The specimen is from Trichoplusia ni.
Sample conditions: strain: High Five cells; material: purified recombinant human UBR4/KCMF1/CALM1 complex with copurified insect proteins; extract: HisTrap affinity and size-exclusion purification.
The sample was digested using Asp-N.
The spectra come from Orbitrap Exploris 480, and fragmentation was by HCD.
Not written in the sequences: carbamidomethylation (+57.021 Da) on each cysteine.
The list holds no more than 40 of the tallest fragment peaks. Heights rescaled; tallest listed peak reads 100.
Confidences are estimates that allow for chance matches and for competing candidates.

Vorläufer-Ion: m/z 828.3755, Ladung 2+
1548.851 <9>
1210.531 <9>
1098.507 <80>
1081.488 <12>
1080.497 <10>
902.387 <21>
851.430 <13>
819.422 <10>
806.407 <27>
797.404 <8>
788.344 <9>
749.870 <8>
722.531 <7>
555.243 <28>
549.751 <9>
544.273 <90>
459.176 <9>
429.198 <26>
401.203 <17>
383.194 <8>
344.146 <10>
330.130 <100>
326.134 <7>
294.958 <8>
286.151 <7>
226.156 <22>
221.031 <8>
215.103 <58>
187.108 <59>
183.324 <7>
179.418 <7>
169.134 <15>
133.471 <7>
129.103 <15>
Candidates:
- DVDVEPVNEDPKAND (confidence 0.99)
Modified residues: none
Molecular formula: C68H106N18O30
Error: +2.5 ppm
Explained intensity: 77%
Bonds covered: 7 of 14
Protein match: Transcriptional repressor CTCFL-like (LOC113503682, A0A7E5WLA4)
Species: Trichoplusia ni
Neutral mass: 1654.736 Da
Order not fixed by the main ion series: D1-V2, P6-V7, E9-D10, P11-D15
What each peak is:
544.273: y5
788.344: y7
902.387: y8
1098.507: y10
549.751: y10²⁺
215.103: b2
330.130: b3
429.198: b4
1080.497: y10-H2O
1081.488: y10-NH3
1210.531: y11-NH3
187.108: a2
401.203: a4
226.156: internal PK
326.134: internal DVE-H2O
344.146: internal DVE
555.243: internal PVNED